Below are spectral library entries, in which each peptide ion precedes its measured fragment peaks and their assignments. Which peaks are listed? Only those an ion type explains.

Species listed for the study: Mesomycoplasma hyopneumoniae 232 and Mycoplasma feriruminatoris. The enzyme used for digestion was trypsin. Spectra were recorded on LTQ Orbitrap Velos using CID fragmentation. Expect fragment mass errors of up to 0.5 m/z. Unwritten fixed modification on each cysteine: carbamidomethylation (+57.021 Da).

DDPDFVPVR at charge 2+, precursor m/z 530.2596
371.21 19 y3
372.29 1 y3 isotope
415.26 100 y7++
452.32 3 y4-H2O
470.30 12 y4
590.17 7 b5
617.34 6 y5
689.25 14 b6
690.25 2 b6 isotope
732.38 3 y6
829.46 5 y7
830.51 1 y7 isotope
Reliability: 99%

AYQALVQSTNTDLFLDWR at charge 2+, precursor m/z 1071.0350
361.20 37 y2
476.26 28 y3
547.32 38 b5
646.44 33 b6
736.33 49 y5
737.35 20 y5 isotope
849.49 34 y6
861.49 20 b8
945.54 30 b9-NH3
1162.57 21 y9-NH3
1177.56 27 b11
1179.66 44 y9
1180.66 24 y9 isotope
1280.69 47 y10
1281.74 33 y10 isotope
1292.70 21 b12
1367.68 100 y11
1368.76 75 y11 isotope
1405.71 39 b13
1406.78 32 b13 isotope
1495.72 56 y12
1535.82 21 b14-NH3
1552.81 34 b14
1577.79 23 y13-NH3
1594.84 24 y13
1665.96 42 b15
1666.81 41 b15 isotope
1780.96 25 b16
Reliability: 99%

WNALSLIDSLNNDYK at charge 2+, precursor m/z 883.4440
310.16 11 y2
372.11 15 b3
554.31 18 b5-H2O
653.31 14 y5
667.35 14 b6-H2O
685.39 16 b6
766.33 21 y6
781.53 16 b7-NH3 or y14-H2O++
798.48 14 b7
853.30 43 y7
854.44 18 y7 isotope
968.47 100 y8
969.52 42 y8 isotope
1081.55 72 y9
1082.62 32 y9 isotope
1194.63 33 y10
1281.77 56 y11
1282.76 22 y11 isotope
1394.76 23 y12
1395.70 12 y12 isotope
1465.90 12 y13
Reliability: 99%